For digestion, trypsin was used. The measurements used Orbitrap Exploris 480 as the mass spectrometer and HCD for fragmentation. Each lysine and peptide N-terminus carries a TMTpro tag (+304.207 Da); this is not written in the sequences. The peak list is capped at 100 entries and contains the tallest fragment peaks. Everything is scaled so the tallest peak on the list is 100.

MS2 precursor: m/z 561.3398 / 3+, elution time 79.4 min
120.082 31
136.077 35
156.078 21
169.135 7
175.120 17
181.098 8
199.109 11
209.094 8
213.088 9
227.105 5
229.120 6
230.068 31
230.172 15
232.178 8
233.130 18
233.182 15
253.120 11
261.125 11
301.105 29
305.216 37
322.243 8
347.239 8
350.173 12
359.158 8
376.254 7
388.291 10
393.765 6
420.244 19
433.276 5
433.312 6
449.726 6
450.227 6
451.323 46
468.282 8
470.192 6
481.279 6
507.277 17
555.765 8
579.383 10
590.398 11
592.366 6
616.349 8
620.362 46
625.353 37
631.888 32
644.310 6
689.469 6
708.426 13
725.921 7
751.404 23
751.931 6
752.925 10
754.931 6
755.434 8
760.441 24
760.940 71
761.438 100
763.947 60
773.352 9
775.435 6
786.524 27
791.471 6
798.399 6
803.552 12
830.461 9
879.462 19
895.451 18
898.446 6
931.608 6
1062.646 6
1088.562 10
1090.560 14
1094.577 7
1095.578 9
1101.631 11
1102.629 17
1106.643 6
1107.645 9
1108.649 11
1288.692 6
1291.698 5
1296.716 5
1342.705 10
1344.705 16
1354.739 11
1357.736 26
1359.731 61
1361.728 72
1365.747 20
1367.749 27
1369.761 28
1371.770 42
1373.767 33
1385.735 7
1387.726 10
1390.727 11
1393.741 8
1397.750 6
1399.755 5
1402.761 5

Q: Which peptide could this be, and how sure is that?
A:
  DSLMQPVRK (near certain)

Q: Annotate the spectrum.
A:
305.216,tag ion
393.765,y4-NH3 2+
420.244,b1
433.312,y1-H2O
451.323,y1
507.277,b2
590.398,y2-NH3
592.366,a3
616.349,b8 2+
620.362,b3
631.888,y8 2+
689.469,y3-NH3
751.404,b4
786.524,y4-NH3
803.552,y4
879.462,b5
931.608,y5
1062.646,y6

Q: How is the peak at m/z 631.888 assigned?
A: The identity of the m/z 631.888 peak is y8 2+: the last 8 residues (SLMQPVRK), charge 2+.